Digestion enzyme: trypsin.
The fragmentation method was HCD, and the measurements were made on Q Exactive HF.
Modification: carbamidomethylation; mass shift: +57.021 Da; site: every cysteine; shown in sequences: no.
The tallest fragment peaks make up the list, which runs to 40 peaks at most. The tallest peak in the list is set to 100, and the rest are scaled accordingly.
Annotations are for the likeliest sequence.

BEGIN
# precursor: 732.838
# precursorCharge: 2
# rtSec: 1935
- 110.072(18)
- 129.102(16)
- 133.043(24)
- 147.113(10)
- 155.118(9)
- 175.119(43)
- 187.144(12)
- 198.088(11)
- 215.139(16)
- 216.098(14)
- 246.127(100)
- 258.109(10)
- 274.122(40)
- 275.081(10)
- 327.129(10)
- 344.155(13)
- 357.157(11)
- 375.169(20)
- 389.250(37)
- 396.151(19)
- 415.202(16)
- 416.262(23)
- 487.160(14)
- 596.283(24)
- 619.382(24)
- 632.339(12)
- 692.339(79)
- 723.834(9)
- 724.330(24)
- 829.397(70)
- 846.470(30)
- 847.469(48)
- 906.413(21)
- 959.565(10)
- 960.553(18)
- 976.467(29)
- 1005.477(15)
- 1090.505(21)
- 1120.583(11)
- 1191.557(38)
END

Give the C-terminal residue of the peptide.
R, arginine.

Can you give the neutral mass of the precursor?
1463.661 Da, i.e. (m/z − 1.00728) × 2.

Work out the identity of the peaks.
175.119 [y1]; 389.250 [y3]; 692.339 [y6]; 829.397 [y7]; 415.202 [y7^2]; 976.467 [y8]; 1090.505 [y9]; 1191.557 [y10]; 596.283 [y10^2]; 274.122 [b2]; 375.169 [b3]; 357.157 [b3-H2O]; 133.043 [a1]; 246.127 [a2]; 723.834 [prec-H2O^2]; 724.330 [prec-NH3^2]; 187.144 [int. LT-CO]; 198.088 [int. TN-H2O]; 215.139 [int. LT]; 216.098 [int. TN]; 110.072 [imm(H)]

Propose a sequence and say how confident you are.
CLTNFHGMDITR, high, 99%

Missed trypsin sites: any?
None present.